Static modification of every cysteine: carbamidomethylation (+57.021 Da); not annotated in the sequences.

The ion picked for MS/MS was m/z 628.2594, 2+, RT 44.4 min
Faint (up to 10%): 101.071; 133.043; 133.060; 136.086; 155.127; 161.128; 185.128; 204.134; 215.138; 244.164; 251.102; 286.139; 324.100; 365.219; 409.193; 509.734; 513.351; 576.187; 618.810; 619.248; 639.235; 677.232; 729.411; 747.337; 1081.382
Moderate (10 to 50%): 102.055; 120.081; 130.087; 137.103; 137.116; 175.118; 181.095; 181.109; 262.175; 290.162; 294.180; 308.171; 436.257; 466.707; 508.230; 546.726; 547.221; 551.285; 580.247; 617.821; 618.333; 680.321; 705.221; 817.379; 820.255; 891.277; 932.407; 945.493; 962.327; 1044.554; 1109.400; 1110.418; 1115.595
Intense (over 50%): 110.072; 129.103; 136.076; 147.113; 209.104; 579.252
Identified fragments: 147.113 is y1+ +K, 294.180 is y2+ +F, 365.219 is y3+ +A, 436.257 is y4+ +A, 551.285 is y5+ +N[Deamidated], 680.321 is y6+ +E, 817.379 is y7+ +H, 409.193 is y7++, 932.407 is y8+ +D, 466.707 is y8++, 546.726 is y9++ +C, 324.100 is b2+ +YC, 576.187 is b4+ +DH, 705.221 is b5+ +E, 820.255 is b6+ +N[Deamidated], 891.277 is b7+ +A, 962.327 is b8+ +A, 1109.400 is b9+ +F, 129.103 is y1-H2O+, 130.087 is y1-NH3+, 677.232 is a5+, 619.248 is parent-H2O++, 102.055 is E immonium, 110.072 is H immonium, 120.081 is F immonium, 133.043 is C(cam) immonium, 136.076 is Y immonium
Matches:
* YCDHEN[Deamidated]AAFK	99%
Formula: C54H74N14O19S; Theoretical neutral mass: 1254.4975 Da; Precursor error: +5.3 ppm; Intensity explained: 56%; Cleavages seen: 9 of 9; Precursor neutral mass: 1254.504 Da

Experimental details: The sample analysed here came from Homo sapiens. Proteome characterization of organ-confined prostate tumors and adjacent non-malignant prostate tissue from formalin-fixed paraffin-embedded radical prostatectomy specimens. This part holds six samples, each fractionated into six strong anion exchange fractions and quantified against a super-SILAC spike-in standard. Experimental condition: material: prostate tissue, FFPE radical prostatectomy; extract: whole cell protein extract, FASP digest; method: super-SILAC spike-in, SAX fractionation, Q Exactive. Protease for the digest: trypsin. Fragmentation was carried out by HCD.